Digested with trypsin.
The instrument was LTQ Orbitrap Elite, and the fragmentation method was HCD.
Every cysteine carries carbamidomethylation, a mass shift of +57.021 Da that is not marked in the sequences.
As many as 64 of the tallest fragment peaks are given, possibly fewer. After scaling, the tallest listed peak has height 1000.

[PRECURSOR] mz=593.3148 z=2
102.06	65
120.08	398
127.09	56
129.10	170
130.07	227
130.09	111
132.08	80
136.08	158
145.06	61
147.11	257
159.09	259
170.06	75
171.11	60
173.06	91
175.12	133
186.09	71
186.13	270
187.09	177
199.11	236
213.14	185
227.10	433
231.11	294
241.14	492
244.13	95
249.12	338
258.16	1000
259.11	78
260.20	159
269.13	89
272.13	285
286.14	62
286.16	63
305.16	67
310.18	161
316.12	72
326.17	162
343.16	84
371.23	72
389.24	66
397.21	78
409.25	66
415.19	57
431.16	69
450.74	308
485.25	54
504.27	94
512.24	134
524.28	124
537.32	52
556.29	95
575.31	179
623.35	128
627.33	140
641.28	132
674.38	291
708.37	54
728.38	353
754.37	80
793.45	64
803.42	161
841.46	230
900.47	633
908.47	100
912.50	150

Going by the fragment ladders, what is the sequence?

The neutral mass calculated from the precursor m/z 593.3148 and charge 2+ is 1184.615 Da.

Beginning at water plus a proton (19.018), read the y ions from the C-terminus:
y1 147.11: +128.09 = K
y2 260.20: +113.09 = L/I
y3 389.24: +129.04 = E
y4 504.27: +115.03 = D
y5 575.31: +71.04 = A
y6 674.38: +99.07 = V
y7 803.42: +129.04 = E
y8 900.47: +97.05 = P
From the last y ion to the whole peptide (MH+): 285.15 = tentatively E + R, or V + W, order unknown

Sequence with mass gaps: (285.15 Da)PEVADELK. Mass does not tell L from I, so L stands for either.

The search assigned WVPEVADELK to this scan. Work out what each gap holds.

The gap of 285.15 is WV, calculated 285.148.
Calculated mass 1184.608 Da; observed 1184.615 Da.

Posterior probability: 99%
Peak identities:
* 102.06 = imm(E)
* 129.10 = y1-H2O+
* 130.09 = y1-NH3+
* 147.11 = y1+
* 159.09 = imm(W)
* 258.16 = a2+
* 260.20 = y2+
* 286.14 = internal-VAD
* 286.16 = b2+
* 316.12 = internal-ADE
* 326.17 = internal-VPE
* 371.23 = y3-H2O+
* 389.24 = y3+
* 397.21 = internal-PEVA
* 415.19 = internal-EVAD
* 450.74 = y8++
* 504.27 = y4+
* 512.24 = internal-PEVAD
* 575.31 = y5+
* 641.28 = internal-PEVADE
* 674.38 = y6+
* 803.42 = y7+
* 900.47 = y8+
Likely also present: GDVALTAAYFR (2+, m/z 592.31): b2+ 173.06, y1+ 175.12, b3+ 272.13, b4+ 343.16, y3+ 485.25, y4+ 556.29, y5+ 627.33, y6+ 728.38, y7+ 841.46, y8+ 912.50